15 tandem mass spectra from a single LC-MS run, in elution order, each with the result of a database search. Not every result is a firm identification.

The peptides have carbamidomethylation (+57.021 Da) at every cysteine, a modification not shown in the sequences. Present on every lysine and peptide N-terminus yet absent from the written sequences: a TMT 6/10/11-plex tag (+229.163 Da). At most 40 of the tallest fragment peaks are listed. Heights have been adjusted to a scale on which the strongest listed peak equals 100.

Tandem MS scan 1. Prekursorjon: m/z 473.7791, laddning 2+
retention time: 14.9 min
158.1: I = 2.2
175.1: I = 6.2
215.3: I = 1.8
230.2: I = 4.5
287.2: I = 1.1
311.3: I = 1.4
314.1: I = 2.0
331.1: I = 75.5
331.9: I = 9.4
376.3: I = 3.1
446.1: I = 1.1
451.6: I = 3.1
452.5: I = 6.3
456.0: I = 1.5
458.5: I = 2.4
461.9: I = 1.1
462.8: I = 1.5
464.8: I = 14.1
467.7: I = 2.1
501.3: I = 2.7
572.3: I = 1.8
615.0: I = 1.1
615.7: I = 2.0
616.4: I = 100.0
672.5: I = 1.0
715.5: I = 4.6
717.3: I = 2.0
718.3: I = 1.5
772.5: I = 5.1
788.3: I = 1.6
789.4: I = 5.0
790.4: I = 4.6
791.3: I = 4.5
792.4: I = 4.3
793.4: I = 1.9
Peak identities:
  158.1 y(1)-NH3
  175.1 y(1)
  314.1 y(3)-NH3
  331.1 y(3) or b(1)
  464.8 prec-H2O++
  501.3 b(3)
  616.4 y(6)
  715.5 b(5)
  772.5 b(6)
Top hit: TGLDVGR
How sure: fairly confident, 95%
Runners-up: -
Intensity explained: 75%; Bonds covered: 4 of 6; Observed mass: 945.544 Da

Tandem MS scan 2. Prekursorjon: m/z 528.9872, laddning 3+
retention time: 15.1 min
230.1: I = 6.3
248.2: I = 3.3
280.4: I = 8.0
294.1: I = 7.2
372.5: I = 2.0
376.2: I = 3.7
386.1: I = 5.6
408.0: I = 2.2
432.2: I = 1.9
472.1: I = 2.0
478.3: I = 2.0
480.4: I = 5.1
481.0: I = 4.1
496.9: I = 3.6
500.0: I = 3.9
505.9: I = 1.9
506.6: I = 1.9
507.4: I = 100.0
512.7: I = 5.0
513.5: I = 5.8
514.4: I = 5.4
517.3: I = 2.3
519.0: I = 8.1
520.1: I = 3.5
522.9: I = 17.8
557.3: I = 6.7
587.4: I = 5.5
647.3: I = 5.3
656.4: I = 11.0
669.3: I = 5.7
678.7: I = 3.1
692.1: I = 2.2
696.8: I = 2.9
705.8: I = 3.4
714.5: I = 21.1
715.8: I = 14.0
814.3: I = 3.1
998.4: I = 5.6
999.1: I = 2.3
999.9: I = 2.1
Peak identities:
  280.4 y(5)++
  408.0 y(8)++
  478.3 b(5)++
  500.0 y(10)++
  522.9 prec-H2O+++
  557.3 b(7)++
  587.4 b(1)
  656.4 b(9)++ or a(2)
  814.3 y(8)
Top hit: KPSPSASPTVR
How sure: confident, 99%
Runners-up: -
Intensity explained: 20%; Bonds covered: 5 of 10; Observed mass: 1583.940 Da

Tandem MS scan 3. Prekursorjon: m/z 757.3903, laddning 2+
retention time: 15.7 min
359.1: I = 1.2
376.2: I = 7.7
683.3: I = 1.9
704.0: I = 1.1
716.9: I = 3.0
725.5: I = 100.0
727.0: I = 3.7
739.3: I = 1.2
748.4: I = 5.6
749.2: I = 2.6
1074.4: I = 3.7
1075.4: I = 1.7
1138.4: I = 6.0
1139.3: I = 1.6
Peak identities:
  376.2 y(1)
  748.4 prec-H2O++
  749.2 prec-NH3++
  1138.4 b(7)
  1139.3 b(7) M+1
Top hit: EQM[Oxidation]QNFDK
How sure: fairly confident, 90%
Runners-up: -
Intensity explained: 17%; Bonds covered: 1 of 7; Observed mass: 1512.766 Da

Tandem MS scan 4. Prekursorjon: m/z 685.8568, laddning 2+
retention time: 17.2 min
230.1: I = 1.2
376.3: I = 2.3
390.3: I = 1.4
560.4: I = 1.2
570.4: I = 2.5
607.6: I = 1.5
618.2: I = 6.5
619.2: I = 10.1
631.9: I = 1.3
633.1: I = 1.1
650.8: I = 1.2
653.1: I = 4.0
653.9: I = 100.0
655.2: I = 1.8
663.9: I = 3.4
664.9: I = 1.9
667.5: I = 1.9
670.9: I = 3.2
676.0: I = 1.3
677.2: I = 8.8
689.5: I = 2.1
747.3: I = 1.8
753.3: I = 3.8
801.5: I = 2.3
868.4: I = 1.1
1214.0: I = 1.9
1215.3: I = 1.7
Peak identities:
  376.3 y(1)
  618.2 b(3)
  747.3 b(4)
  753.3 y(4)
Top hit: CIDETM[Oxidation]K
How sure: fairly confident, 90%
Runners-up: -
Intensity explained: 8%; Bonds covered: 3 of 6; Observed mass: 1369.699 Da

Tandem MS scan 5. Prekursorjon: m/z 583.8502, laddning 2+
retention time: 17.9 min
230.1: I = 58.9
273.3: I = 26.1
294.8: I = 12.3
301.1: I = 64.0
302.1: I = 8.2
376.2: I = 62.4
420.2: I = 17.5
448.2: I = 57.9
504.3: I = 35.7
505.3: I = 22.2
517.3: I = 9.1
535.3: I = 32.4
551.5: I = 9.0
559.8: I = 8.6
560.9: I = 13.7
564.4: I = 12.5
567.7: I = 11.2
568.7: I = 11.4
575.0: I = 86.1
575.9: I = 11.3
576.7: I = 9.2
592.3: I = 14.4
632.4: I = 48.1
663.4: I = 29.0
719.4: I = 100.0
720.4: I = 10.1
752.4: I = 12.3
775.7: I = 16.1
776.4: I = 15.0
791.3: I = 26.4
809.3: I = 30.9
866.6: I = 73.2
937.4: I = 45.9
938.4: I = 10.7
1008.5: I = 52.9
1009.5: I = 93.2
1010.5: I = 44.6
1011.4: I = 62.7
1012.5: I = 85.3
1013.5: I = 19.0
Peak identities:
  273.3 a(1)
  301.1 b(1)
  376.2 y(1)
  420.2 a(2)
  448.2 b(2)
  504.3 y(3)
  517.3 b(3)-H2O
  535.3 b(3)
  575.0 prec-H2O++
  632.4 y(4)
  663.4 b(4)
  719.4 y(5)
  720.4 y(5) M+1
  791.3 b(6)
  866.6 y(6)
Top hit: AFSQAGK
How sure: fairly confident, 95%
Runners-up: -
Intensity explained: 49%; Bonds covered: 5 of 6; Observed mass: 1165.686 Da

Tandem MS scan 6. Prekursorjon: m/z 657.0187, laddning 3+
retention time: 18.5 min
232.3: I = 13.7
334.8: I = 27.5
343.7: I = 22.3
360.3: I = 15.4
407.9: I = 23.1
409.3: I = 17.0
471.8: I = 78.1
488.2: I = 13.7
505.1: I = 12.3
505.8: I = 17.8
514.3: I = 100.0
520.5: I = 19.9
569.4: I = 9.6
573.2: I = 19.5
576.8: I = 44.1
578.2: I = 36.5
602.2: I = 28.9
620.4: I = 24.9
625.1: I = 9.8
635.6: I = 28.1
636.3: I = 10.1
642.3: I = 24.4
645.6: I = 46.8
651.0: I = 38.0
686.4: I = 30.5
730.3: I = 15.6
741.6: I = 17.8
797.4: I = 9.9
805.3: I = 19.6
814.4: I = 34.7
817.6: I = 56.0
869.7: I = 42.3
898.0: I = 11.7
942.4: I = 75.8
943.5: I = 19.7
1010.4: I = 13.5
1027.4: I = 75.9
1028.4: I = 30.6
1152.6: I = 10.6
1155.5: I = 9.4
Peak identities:
  343.7 b(4)++
  360.3 y(3)
  407.9 b(5)++
  409.3 y(7)++
  471.8 b(6)++
  488.2 y(4)
  514.3 y(9)++
  520.5 b(7)++
  569.4 y(10)-H2O++
  573.2 b(3)
  576.8 b(8)++
  578.2 y(10)++
  602.2 y(5)
  620.4 b(9)++
  642.3 y(11)++
  651.0 prec-H2O+++
  686.4 b(4)
  730.3 y(6)
  741.6 b(11)++
  797.4 b(5)-NH3 or y(14)-H2O++
  805.3 b(12)++
  814.4 b(5)
  869.7 b(13)++
  898.0 b(14)++
  942.4 b(6)
  943.5 b(6) M+1
  1010.4 y(9)-NH3
  1027.4 y(9)
  1028.4 y(9) M+1
  1152.6 b(8)
  1155.5 y(10)
Top hit: QQSLQQPLSQNQQGR
How sure: confident, 99%
Runners-up: -
Intensity explained: 81%; Bonds covered: 12 of 14; Observed mass: 1968.034 Da

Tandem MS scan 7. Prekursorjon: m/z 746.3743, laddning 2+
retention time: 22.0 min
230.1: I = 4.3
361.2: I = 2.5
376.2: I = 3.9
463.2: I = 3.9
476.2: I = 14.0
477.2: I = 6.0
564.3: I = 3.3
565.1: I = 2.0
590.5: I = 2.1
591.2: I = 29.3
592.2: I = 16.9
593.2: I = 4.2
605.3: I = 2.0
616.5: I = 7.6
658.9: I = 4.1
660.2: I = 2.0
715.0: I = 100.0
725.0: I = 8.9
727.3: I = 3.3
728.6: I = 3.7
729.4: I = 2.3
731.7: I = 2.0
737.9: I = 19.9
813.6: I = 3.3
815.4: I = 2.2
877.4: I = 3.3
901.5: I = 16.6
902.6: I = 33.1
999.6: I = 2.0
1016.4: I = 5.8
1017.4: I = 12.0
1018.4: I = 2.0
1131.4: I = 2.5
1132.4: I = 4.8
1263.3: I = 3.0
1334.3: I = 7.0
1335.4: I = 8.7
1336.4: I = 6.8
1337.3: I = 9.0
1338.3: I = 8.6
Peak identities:
  361.2 b(1)
  376.2 y(1)
  463.2 y(2)
  476.2 b(2)
  477.2 b(2) M+1
  564.3 y(3)
  591.2 b(3)
  660.2 b(4)-H2O
  727.3 y(4)
  901.5 y(6)
  1016.4 y(7)
  1131.4 y(8)
Top hit: MDDSSYTSK
How sure: confident, 99%
Runners-up: -
Intensity explained: 25%; Bonds covered: 7 of 8; Observed mass: 1490.734 Da

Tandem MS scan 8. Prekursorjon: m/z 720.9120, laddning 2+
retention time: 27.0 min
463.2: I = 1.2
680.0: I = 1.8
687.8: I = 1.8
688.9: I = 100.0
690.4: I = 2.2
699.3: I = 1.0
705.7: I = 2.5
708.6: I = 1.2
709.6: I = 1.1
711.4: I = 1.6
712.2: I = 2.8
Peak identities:
  690.4 y(4)
Top hit: SVSTM[Oxidation]NLSK
How sure: fairly confident, 90%
Runners-up: -
Intensity explained: 2%; Bonds covered: 1 of 8; Observed mass: 1439.809 Da

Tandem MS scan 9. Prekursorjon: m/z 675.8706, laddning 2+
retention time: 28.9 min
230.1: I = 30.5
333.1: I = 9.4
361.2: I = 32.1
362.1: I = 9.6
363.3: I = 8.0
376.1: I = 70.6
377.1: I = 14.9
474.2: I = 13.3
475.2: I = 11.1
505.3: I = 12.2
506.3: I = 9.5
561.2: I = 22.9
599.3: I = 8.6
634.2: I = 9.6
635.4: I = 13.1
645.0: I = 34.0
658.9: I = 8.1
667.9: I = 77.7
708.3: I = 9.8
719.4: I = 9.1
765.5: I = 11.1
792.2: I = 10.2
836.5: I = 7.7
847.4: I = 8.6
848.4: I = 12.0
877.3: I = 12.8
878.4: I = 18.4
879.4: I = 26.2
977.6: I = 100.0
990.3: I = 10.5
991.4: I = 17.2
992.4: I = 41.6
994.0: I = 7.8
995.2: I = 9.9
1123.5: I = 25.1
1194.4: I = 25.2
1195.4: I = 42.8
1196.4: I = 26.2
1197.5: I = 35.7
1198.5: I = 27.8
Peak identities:
  333.1 a(1)
  361.2 b(1)
  362.1 b(1) M+1
  376.1 y(1)
  377.1 y(1) M+1
  474.2 b(2)
  505.3 y(2)
  634.2 y(3)
  877.3 y(6)
  990.3 y(7)
Top hit: MLGGEEEK
How sure: fairly confident, 85%
Runners-up: MLEENEK, doubtful, 5%
Another sequence also explains some of the peaks.
Intensity explained: 22%; Bonds covered: 5 of 7; Observed mass: 1349.727 Da

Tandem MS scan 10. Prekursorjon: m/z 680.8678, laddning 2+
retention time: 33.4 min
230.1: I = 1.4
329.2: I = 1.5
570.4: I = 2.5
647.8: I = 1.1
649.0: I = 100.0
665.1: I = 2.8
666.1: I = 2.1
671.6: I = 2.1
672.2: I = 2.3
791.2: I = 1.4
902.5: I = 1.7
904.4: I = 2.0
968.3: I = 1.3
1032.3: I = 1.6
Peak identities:
  329.2 b(1)
  570.4 b(3)
Top hit: VIQPMGM[Oxidation]SPR
How sure: doubtful, 30%
Runners-up: VIQPM[Oxidation]GMSPR, doubtful, 25%
The fragments leave the site open.
Observed mass: 1359.721 Da

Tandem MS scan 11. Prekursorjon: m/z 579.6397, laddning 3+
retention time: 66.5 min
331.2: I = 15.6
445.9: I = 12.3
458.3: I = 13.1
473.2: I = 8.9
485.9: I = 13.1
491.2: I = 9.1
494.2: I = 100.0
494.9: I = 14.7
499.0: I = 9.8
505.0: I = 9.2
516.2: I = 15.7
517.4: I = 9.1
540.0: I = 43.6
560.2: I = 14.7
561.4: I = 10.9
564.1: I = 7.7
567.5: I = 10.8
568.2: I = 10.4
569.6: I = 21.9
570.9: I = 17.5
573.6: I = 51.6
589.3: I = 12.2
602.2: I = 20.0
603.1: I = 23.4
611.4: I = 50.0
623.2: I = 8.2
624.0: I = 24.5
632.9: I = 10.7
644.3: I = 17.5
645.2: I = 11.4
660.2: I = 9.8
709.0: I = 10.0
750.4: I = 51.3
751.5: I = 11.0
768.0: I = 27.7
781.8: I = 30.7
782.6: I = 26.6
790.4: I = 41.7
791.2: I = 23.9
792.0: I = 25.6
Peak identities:
  331.2 b(3)++
  494.2 b(6)++
  516.2 y(4)
  573.6 prec-H2O+++
  603.1 y(5)
  611.4 b(8)++
  750.4 y(6)
  751.5 y(6) M+1
  781.8 b(11)++
Top hit: FQRPNDFSPPFR
How sure: confident, 98%
Runners-up: -
Intensity explained: 41%; Bonds covered: 5 of 11; Observed mass: 1735.897 Da

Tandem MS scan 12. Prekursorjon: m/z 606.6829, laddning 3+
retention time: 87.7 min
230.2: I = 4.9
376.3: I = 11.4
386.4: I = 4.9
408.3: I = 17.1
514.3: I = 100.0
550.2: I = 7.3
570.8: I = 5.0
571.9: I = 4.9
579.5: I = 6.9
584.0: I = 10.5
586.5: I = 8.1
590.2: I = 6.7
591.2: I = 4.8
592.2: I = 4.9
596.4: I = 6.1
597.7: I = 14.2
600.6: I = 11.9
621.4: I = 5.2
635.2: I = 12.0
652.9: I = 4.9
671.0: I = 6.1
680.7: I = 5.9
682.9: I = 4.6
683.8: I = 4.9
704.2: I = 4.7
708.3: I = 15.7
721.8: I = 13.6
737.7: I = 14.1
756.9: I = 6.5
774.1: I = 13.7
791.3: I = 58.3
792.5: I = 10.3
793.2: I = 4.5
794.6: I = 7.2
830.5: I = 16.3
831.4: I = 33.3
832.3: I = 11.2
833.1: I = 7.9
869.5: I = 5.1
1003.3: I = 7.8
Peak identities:
  408.3 b(3)++
  514.3 b(5)++
  550.2 y(4)
  570.8 b(6)++
  600.6 prec-H2O+++
  635.2 b(7)++
  708.3 b(8)++
  737.7 y(10)++
  774.1 b(9)++
  791.3 y(6)
  792.5 y(6) M+1
  1003.3 y(8)
Top hit: DIKPDLQFMPR
How sure: confident, 99%
Runners-up: -
Intensity explained: 54%; Bonds covered: 7 of 10; Observed mass: 1817.027 Da

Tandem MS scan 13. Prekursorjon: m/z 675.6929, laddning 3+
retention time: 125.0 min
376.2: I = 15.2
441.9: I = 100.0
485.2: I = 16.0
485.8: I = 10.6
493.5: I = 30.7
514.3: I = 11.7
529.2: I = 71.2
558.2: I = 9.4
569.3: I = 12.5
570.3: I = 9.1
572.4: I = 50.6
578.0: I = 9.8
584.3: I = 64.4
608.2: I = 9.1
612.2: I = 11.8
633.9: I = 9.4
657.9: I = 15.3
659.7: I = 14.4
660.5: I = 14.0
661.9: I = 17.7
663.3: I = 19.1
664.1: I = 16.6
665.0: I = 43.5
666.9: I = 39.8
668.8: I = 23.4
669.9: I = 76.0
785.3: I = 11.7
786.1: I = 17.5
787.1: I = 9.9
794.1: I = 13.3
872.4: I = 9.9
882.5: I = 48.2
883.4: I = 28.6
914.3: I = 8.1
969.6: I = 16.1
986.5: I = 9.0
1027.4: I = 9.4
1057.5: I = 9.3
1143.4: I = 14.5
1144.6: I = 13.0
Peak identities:
  441.9 y(9)++
  485.2 y(10)++
  529.2 b(2)
  572.4 b(8)++
  633.9 y(13)++
  785.3 y(8)
  872.4 b(5)
  882.5 y(9)
  883.4 y(9) M+1
  969.6 y(10)
  1143.4 b(8)
  1144.6 b(8) M+1
Top hit: WLDDLLASPPPNSGSAR
How sure: fairly confident, 90%
Runners-up: -
Intensity explained: 41%; Bonds covered: 6 of 16; Observed mass: 2024.057 Da

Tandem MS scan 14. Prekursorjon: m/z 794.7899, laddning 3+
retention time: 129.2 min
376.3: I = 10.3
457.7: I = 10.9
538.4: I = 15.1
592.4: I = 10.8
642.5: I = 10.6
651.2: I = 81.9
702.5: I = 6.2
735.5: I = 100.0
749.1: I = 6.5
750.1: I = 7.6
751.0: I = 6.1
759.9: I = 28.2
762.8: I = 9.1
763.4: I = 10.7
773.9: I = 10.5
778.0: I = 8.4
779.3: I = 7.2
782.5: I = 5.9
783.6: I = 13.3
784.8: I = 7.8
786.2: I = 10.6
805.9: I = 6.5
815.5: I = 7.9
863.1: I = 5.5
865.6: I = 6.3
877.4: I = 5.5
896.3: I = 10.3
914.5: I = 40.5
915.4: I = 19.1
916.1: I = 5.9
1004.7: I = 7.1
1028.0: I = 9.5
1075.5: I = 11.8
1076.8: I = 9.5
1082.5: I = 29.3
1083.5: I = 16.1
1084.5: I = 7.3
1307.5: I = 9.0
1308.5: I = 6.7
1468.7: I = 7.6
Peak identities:
  376.3 y(1)
  457.7 b(7)++
  538.4 y(7)++
  592.4 y(3)
  651.2 y(9)++
  759.9 b(13)++
  815.5 b(6)
  865.6 y(5)
  896.3 b(15)++ or b(7)-H2O
  914.5 b(7)
  915.4 b(7) M+1
  1075.5 y(7)
  1082.5 b(9)
  1083.5 b(9) M+1
  1307.5 b(11)
  1308.5 b(11) M+1
  1468.7 y(11)
Top hit: TGISLNVPAPQPLCISEK
How sure: fairly confident, 90%
Runners-up: -
Intensity explained: 54%; Bonds covered: 7 of 17; Observed mass: 2381.348 Da

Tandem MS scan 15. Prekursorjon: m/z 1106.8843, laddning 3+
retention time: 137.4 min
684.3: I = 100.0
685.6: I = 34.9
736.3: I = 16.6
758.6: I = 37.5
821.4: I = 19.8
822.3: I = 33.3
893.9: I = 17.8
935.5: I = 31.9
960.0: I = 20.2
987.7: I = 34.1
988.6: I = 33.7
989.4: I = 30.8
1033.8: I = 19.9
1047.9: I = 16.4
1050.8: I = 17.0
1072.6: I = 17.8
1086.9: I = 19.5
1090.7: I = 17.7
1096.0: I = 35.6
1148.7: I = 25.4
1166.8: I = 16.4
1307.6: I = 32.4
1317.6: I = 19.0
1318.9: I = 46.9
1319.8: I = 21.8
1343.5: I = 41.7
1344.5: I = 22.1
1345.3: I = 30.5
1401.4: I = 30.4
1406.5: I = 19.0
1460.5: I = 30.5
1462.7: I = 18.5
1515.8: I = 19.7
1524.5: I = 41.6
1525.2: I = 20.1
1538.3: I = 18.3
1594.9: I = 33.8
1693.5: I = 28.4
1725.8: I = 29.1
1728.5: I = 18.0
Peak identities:
  684.3 y(6)
  758.6 b(5)
  821.4 y(7)
  960.0 y(17)++
  987.7 b(8)
  1148.7 y(10)
  1166.8 y(21)++
  1524.5 b(27)++
  1725.8 b(15)
Top hit: GMNLLGGDENLGPEVGMQETLLHPGEEPR
How sure: fairly confident, 90%
Runners-up: -
Intensity explained: 29%; Bonds covered: 8 of 28; Observed mass: 3317.631 Da

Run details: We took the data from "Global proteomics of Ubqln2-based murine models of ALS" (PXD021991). The study's record names Homo sapiens and Mus musculus. Recorded for this sample: material: hippocampus; tmt channels: Ubqln2 knockout and wild type littermates mixed; method: TMT10-plex SPS-MS3, Orbitrap Fusion; fraction: 1. Peptides were generated by digestion with trypsin. Fragmentation type: CID. MS2 resolution: low (0.5 m/z tolerance).